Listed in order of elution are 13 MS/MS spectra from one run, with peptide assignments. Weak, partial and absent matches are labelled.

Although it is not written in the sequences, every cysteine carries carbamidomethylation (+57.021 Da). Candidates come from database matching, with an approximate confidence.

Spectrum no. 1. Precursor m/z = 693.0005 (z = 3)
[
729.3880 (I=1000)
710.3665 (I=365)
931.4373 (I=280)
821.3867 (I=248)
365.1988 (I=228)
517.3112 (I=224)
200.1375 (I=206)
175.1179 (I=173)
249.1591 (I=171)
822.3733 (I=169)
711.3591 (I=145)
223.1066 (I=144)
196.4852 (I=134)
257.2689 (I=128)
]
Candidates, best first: {"YSAQM[Oxidation]HAINLSDPDTLQR picked at isotope +1": "60%"}
Measured neutral mass: 2075.980 Da (M+1 peak)
Peak labels: 175.1179 (y1), 223.1066 (a2), 365.1988 (y6++), 517.3112 (y4), 729.3880 (y6), 931.4373 (y8)

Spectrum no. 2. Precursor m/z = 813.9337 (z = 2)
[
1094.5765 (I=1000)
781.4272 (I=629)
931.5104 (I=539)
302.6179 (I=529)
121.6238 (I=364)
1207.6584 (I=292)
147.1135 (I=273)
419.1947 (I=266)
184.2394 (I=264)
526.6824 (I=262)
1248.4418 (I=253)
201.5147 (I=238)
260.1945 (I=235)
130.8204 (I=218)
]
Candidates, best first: {"ISAM[Oxidation]IYEETRGVLK picked at isotope +1": "90%"}
Modifications: oxidation on M4 | Elemental formula: C71H120N18O23S | Measured neutral mass: 1625.853 Da (M+1 peak)
Peak labels: 147.1135 (y1), 260.1945 (y2), 419.1947 (b4), 781.4272 (precursor-CH4SO++), 931.5104 (y8), 1094.5765 (y9), 1207.6584 (y10)

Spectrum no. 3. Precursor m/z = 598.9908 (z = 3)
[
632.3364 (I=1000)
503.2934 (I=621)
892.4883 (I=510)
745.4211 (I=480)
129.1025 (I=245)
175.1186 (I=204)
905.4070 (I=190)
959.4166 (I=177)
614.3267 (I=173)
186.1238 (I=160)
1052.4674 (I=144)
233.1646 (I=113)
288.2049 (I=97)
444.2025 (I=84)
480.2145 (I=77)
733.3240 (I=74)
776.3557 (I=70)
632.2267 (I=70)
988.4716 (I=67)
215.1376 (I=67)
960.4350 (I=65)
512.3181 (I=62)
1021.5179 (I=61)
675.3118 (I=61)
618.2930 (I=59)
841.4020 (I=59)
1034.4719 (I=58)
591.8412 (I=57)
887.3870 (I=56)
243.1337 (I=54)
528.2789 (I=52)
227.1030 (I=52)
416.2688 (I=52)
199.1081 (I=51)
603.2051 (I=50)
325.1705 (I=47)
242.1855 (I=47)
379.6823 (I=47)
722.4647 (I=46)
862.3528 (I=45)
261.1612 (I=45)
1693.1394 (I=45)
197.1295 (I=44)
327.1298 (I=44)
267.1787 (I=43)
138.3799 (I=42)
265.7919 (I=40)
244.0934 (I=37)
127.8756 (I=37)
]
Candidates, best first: {"AALKQPLLPEDEWQR picked at isotope +1": "90%"}
Modifications: none | Elemental formula: C81H128N22O24 | Measured neutral mass: 1793.951 Da (M+1 peak)
Peak labels: 175.1186 (y1), 480.2145 (y7++), 512.3181 (b5), 618.2930 (y4), 722.4647 (b7), 733.3240 (y5), 862.3528 (y6), 959.4166 (y7)

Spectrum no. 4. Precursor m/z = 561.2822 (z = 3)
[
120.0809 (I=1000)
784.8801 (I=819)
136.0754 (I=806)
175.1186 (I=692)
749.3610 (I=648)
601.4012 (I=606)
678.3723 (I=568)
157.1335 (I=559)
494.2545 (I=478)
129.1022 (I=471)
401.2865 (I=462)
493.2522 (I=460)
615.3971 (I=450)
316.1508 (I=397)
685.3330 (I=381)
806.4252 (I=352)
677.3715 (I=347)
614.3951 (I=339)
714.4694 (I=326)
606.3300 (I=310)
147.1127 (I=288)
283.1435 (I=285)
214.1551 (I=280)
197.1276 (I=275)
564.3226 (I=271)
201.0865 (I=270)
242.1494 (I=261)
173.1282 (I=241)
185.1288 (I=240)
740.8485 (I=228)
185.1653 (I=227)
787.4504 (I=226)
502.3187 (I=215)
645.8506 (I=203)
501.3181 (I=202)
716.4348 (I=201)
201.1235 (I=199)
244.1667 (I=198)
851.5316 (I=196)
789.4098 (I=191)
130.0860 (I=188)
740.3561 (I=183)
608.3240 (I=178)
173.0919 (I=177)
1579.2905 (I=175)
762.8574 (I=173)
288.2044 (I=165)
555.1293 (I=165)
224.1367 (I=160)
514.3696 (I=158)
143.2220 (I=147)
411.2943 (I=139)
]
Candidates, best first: {"LAQENTSEADSLLLR, carrying a sodium ion in place of a proton (+21.982 Da) at an undetermined site": "90%"}
Measured neutral mass: 1680.825 Da
Peak labels: 157.1335 (a2), 175.1186 (y1), 185.1288 (b2), 288.2044 (y2), 316.1508 (internal-DSL), 401.2865 (y3), 514.3696 (y4), 601.4012 (y5), 685.3330 (y12++), 716.4348 (y6), 740.3561 (y13-H2O++), 740.8485 (y13-NH3++), 749.3610 (y13++), 784.8801 (y14++)

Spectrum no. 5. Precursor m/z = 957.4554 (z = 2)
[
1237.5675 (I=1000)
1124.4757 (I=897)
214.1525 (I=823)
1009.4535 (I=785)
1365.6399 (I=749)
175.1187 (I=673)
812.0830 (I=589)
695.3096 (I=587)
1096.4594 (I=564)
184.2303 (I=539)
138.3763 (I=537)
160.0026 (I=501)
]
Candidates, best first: {"KAEFAQLDVTDEAGFDR picked at isotope +2": "85%", "KAEFAQ[Deamidated]LDVTDEAGFDR picked at isotope +1": "5%"}
Modifications: none | Elemental formula: C83H126N22O30 | Measured neutral mass: 1912.896 Da (M+2 peak)
Peak labels under the best match: 175.1187 (y1), 1009.4535 (y9), 1124.4757 (y10), 1237.5675 (y11), 1365.6399 (y12)

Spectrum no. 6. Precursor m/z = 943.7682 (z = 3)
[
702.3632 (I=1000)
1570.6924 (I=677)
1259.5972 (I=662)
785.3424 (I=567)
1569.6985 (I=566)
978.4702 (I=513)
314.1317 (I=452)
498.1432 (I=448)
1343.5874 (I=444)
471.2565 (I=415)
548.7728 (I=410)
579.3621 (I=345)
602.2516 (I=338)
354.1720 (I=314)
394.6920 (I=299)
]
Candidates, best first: {"IGGKDPHLN[Deamidated]YYPESYDFEPDETIK picked at isotope +1": "90%"}
Modifications: deamidation on N9 | Elemental formula: C129H182N28O44 | Measured neutral mass: 2828.283 Da (M+1 peak)
Peak labels: 314.1317 (internal-PES), 471.2565 (b5), 548.7728 (b10++), 702.3632 (y6), 785.3424 (y13++), 978.4702 (y8), 1259.5972 (b11), 1343.5874 (y11), 1569.6985 (y13), 1570.6924 (y13 isotope)

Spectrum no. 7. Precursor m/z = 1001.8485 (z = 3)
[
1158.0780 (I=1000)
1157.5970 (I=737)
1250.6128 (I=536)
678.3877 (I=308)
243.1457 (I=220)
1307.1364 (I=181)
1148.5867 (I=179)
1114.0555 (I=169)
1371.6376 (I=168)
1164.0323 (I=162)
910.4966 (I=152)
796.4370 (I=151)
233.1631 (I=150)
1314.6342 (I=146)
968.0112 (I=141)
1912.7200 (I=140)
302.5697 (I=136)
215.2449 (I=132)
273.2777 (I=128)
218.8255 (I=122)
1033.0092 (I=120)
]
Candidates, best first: {"LFNKWSYEDVEIRDISLTDYVQIR picked at isotope +1": "90%"}
Modifications: none | Elemental formula: C137H208N34O42 | Measured neutral mass: 3002.524 Da (M+1 peak)
Peak labels: 233.1631 (a2), 243.1457 (b2-H2O), 678.3877 (y5), 796.4370 (y13++), 910.4966 (y15++), 968.0112 (y16++), 1114.0555 (y18++), 1250.6128 (y20++)

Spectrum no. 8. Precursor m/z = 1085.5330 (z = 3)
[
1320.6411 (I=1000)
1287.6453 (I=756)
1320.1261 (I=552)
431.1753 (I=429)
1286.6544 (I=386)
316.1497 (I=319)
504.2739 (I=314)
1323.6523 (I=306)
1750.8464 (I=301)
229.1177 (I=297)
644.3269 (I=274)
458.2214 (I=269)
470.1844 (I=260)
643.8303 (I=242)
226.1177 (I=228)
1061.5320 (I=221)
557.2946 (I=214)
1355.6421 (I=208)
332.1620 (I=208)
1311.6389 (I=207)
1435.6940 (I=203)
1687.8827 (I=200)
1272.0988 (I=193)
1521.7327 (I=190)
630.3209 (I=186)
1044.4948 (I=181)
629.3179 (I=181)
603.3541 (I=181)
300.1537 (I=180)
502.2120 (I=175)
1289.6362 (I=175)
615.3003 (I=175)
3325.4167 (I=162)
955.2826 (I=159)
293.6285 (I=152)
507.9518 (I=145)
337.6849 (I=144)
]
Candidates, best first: {"DLSDIAPSGGLFTQTPM[Oxidation]ANSELFEQIRDGK picked at isotope +1": "55%"}
Measured neutral mass: 3253.577 Da (M+1 peak)
Peak labels: 229.1177 (b2), 300.1537 (internal-DIA), 316.1497 (b3), 431.1753 (b4), 615.3003 (b6), 1311.6389 (y24-NH3++), 1320.1261 (y24++), 1323.6523 (y25-CH4SO++), 1355.6421 (y25++), 1435.6940 (y12), 1750.8464 (y15)

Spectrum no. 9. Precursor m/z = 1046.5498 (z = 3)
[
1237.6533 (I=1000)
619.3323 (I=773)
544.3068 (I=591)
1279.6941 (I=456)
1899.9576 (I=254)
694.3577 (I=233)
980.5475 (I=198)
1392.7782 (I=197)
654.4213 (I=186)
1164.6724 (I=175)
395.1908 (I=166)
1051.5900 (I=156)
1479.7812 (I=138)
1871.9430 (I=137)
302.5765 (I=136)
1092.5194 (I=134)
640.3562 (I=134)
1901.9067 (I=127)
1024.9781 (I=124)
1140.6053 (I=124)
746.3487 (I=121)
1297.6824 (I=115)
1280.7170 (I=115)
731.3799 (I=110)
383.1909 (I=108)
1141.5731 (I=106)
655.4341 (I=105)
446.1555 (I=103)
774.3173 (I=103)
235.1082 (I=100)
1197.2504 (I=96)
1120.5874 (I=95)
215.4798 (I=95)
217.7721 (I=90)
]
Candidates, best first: {"RLPASVQLDALDISFDSAPPAEWLPSNVK picked at isotope +1": "90%"}
Modifications: none | Elemental formula: C142H222N36O44 | Measured neutral mass: 3136.628 Da (M+1 peak)
Peak labels: 235.1082 (internal-SF), 395.1908 (internal-PPAE), 544.3068 (y5), 619.3323 (y11++), 640.3562 (b12++), 694.3577 (internal-PPAEWL), 980.5475 (b9), 1051.5900 (b10), 1140.6053 (y10), 1164.6724 (b11), 1237.6533 (y11), 1279.6941 (b12), 1392.7782 (b13), 1899.9576 (b18)

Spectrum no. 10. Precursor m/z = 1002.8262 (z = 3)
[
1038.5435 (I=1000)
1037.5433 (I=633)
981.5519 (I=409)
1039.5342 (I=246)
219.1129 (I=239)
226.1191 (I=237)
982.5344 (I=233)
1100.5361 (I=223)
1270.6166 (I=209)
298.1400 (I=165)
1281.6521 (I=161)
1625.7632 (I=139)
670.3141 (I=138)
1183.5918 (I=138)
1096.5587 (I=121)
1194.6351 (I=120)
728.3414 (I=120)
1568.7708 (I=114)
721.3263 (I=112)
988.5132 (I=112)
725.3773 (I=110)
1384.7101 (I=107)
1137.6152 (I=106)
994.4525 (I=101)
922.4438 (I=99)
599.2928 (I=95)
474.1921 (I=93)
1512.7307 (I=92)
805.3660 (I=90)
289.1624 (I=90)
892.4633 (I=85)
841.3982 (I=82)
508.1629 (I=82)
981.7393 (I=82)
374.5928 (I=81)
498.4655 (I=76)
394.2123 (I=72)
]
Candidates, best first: {"AFLSDDGVPQPAEFFLSSDPSAIVEHTK picked at isotope +2": "60%"}
Measured neutral mass: 3005.457 Da (M+2 peak)
Peak labels: 219.1129 (b2), 298.1400 (internal-PAE), 670.3141 (internal-PQPAEF), 805.3660 (b8), 981.5519 (y9), 1096.5587 (y10), 1100.5361 (y20++), 1183.5918 (y11), 1270.6166 (y12)

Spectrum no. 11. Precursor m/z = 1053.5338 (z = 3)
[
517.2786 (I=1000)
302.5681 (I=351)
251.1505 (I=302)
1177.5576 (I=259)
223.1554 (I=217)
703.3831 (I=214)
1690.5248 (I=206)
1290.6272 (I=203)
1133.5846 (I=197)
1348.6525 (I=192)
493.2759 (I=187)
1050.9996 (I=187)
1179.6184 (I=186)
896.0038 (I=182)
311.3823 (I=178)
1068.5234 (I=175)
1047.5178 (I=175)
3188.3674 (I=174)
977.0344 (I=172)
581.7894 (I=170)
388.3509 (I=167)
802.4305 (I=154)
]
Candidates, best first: {"HLELYGAETYIKDLEAMNYVVSVPWSK picked at isotope +3": "80%", "HLELYGAETYIKDLEAMN[Deamidated]YVVSVPWSK picked at isotope +2": "5%"}
Measured neutral mass: 3157.580 Da (M+3 peak)
Peak labels under the best match: 223.1554 (a2), 251.1505 (b2), 493.2759 (b4), 517.2786 (y4), 703.3831 (y6), 802.4305 (y7), 1177.5576 (b10), 1290.6272 (b11)

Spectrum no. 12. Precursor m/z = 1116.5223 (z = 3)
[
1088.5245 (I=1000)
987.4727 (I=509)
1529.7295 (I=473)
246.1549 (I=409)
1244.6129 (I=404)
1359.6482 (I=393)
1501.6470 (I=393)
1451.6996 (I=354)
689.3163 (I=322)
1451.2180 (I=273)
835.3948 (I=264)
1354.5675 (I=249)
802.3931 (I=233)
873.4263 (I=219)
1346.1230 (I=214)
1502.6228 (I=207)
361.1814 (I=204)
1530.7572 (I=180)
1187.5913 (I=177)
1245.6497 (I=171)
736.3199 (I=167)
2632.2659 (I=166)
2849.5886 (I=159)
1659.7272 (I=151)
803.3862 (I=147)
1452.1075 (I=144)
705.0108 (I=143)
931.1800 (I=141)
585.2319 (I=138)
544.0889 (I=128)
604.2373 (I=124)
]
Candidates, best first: {"VGPDTEHVFNEEFWEGLDGVTNALDNVDAR picked at isotope +2": "99%"}
Modifications: none | Elemental formula: C146H213N39O52 | Measured neutral mass: 3346.545 Da (M+2 peak)
Peak labels: 246.1549 (y2), 361.1814 (y3), 689.3163 (y6), 736.3199 (b7), 802.3931 (y7), 835.3948 (b8), 873.4263 (y8), 987.4727 (y9), 1088.5245 (y10), 1187.5913 (y11), 1244.6129 (y12), 1354.5675 (b12), 1359.6482 (y13), 1501.6470 (b13), 1529.7295 (y15)

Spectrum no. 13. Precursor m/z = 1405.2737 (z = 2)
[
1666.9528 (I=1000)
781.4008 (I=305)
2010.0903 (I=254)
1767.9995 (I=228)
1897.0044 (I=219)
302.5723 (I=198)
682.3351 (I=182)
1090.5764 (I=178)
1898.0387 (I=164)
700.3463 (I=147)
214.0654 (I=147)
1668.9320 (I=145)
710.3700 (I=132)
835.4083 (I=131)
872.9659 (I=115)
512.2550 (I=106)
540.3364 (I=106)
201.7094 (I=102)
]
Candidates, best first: {"EVVEAATVIETPPLVAVGVVGYIETPR picked at isotope +1": "60%"}
Measured neutral mass: 2808.533 Da (M+1 peak)
Peak labels: 682.3351 (b7-H2O), 700.3463 (b7), 781.4008 (b8-H2O), 835.4083 (y7), 1090.5764 (y10), 1666.9528 (y16), 1767.9995 (y17), 1897.0044 (y18), 2010.0903 (y19)

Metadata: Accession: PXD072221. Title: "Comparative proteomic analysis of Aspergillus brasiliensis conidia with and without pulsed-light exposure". The sample originates from Aspergillus brasiliensis CBS 101740. The sample: strain: CBS 101740; material: conidia; treatment: pulsed light; dose: 1.24 J/cm2. enzyme=trypsin. Source instrument: Q Exactive HF.